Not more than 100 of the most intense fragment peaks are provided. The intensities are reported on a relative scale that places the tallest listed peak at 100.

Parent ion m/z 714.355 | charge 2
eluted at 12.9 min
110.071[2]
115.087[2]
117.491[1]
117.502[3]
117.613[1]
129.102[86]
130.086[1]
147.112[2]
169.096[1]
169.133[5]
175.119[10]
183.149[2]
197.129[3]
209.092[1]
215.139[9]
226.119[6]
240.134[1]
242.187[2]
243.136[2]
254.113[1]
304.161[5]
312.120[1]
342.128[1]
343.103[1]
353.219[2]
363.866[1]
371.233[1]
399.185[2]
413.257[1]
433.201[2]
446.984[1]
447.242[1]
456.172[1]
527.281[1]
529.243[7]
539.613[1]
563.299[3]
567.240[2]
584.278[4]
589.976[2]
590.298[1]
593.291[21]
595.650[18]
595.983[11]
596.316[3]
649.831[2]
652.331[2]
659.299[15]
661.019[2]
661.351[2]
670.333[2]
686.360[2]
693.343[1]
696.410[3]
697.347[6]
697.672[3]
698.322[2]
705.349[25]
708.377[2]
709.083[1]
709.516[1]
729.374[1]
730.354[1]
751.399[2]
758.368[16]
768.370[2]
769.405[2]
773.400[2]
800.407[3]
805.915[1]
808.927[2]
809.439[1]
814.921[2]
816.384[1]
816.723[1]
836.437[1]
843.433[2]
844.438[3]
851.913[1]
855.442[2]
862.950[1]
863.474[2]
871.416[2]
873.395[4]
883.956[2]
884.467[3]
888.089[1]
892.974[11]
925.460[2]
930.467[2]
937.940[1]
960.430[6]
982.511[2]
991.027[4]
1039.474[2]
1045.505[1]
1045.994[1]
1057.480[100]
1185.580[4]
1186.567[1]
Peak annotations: y9+ = 1057.480; prec-H2O++ = 705.349; y10++ = 593.291; y6+ = 758.368; y5+ = 659.299; y1+ = 175.119; a2+ = 215.139; y9++ = 529.243; y8+ = 960.430; y2+ = 304.161; internal VP-CO = 169.133; y10-H2O++ = 584.278; y10+ = 1185.580; y7+ = 873.395; internal VP = 197.129; internal IK = 242.187; b3-H2O+ = 353.219; b6+ = 670.333; b2+ = 243.136; y9-H2O+ = 1039.474; b7+ = 769.405; internal PSDV = 399.185; b6-H2O+ = 652.331; y3+ = 433.201; y11++ = 649.831; b7-H2O+ = 751.399; b3+ = 371.233
Matches: {"EIKPSDVPEEER": "99%"}
Modifications: none
Molecular formula: C60H98N16O24
Calculated monoisotopic mass: 1426.6940 Da
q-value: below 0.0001
Taxon: Akkermansia muciniphila
Observed mass: 1426.695 Da

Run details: Sample from Akkermansia muciniphila ATCC BAA-835. Sample details: strain: MucT (ATCC BAA-835); material: cells; medium: basal medium; treatment: vehicle control; time: 21 h. Proteolysis was carried out with trypsin. The instrument was Orbitrap Exploris 480, and the fragmentation method was HCD.